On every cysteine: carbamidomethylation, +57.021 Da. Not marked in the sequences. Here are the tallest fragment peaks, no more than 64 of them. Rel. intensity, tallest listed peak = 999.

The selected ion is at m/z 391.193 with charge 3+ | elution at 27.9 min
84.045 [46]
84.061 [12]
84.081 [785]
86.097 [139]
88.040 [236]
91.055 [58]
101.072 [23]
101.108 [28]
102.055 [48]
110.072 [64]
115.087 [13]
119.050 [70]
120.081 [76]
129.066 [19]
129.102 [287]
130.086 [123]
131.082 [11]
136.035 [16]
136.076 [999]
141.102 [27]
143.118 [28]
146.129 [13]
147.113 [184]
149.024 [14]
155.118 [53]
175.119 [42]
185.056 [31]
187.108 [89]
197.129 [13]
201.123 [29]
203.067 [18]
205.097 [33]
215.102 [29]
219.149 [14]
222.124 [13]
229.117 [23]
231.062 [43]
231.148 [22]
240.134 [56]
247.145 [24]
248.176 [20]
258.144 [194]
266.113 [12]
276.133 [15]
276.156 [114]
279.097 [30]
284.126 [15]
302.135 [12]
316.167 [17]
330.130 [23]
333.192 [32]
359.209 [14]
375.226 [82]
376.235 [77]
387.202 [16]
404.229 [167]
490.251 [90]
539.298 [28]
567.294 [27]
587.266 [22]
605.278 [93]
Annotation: immonium E-18 (84.045) | immonium K-17 (84.081) | immonium D (88.040) | internal GA-28 (101.072) | a1 (101.108) | immonium E (102.055) | immonium F (120.081) | internal GA (129.066) | y1-18 (129.102) | y1-17 (130.086) | immonium Y (136.076) | y1 (147.113) | internal DV-28 (187.108) | internal VE-28 (201.123) | internal DD-28 (203.067) | internal FG (205.097) | internal DV (215.102) | internal VE (229.117) | internal DD (231.062) | a2 (248.176) | y2-18 (258.144) | internal FGA (276.133) | y2 (276.156) | internal YD (279.097) | b3-17 (316.167) | internal DDV (330.130) | b3 (333.192) | y3 (375.226) | a4 (376.235) | b4-17 (387.202) | b4 (404.229) | y4 (490.251) | a5 (539.298) | b5 (567.294) | y5-18 (587.266) | y5 (605.278)
Putative peptide: KFGAYDDVEK
Confidence in the match: 0.99
Also possible: none
Monoisotopic mass: 1170.5557 Da; Intensity explained: 84%; Protein match: Large ribosomal subunit protein uL4 C-terminal domain-containing protein (PANT1444_LOCUS7470, A0A7S0EDW9); Protein positions: 171-180; Species: Phaeocystis antarctica; Precursor neutral mass: 1170.557 Da; Order not fixed by the main ion series: K1-G3

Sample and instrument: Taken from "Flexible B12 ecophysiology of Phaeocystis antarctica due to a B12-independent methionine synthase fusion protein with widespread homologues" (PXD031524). Organism(s): Phaeocystis antarctica. The protease used was trypsin. What were the spectra measured on? Q Exactive.